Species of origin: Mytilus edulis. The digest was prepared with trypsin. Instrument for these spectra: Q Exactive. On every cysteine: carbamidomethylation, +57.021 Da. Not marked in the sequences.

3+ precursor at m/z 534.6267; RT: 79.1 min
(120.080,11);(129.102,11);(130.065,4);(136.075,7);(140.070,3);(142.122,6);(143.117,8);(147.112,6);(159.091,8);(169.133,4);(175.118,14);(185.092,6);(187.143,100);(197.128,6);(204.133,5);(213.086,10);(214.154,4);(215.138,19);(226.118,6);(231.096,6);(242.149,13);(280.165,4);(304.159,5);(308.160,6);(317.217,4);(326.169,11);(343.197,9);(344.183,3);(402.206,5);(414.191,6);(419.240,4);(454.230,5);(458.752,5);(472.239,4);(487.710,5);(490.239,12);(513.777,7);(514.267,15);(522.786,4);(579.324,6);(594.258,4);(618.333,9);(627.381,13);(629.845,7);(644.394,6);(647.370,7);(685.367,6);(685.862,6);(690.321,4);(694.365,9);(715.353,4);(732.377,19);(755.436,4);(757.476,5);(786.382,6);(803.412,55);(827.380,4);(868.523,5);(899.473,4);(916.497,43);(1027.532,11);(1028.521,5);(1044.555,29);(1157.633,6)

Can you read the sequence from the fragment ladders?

The 3+ precursor ion, m/z 534.6267, has neutral mass 1600.858 Da.

y series, reading in from the C-terminus, initial value water plus a proton (19.018):
y1 175.118: +156.100 = R
y2 304.159: +129.041 = E
y3 490.239: +186.080 = W
y4 618.333: +128.094 = K
y5 732.377: +114.044 = N
y6 803.412: +71.035 = A
y7 916.497: +113.085 = L/I
y8 1044.555: +128.058 = Q
y9 1157.633: +113.078 = L/I
MH+ exceeds the last y ion by 444.23, corresponding to residues left unassigned

b series read N-terminus first; origin at a proton (1.007):
b2 215.138: +214.131 = perhaps L/I + T (order unknown)
b3 344.183: +129.045 = E

b 344.183 plus y 1157.633 differs from the neutral mass plus two protons by 101.06 = T

That gives <214.131>ETLQLANKWER; these steps do not settle the rest. Any L could be I.

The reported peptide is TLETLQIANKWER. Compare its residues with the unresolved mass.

TL weighs 214.132, for the gap of 214.131.
Total: 1600.857 Da calculated, 1600.858 Da from the precursor.

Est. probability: 99%
Marked peaks:
175.118	y1
304.159	y2
490.239	y3
618.333	y4
732.377	y5
803.412	y6
402.206	y6++
916.497	y7
458.752	y7++
1044.555	y8
522.786	y8++
1157.633	y9
579.324	y9++
629.845	y10++
694.365	y11++
215.138	b2
344.183	b3
715.353	y5-NH3
786.382	y6-NH3
899.473	y7-NH3
1027.532	y8-NH3
513.777	y8-H2O++
514.267	y8-NH3++
685.367	y11-H2O++
197.128	b2-H2O
326.169	b3-H2O
187.143	a2
213.086	int(ET-H2O)
214.154	int(LQ-CO)
231.096	int(ET)
242.149	int(LQ)
343.197	int(TLQ)
472.239	int(ETLQ)
159.091	imm(W)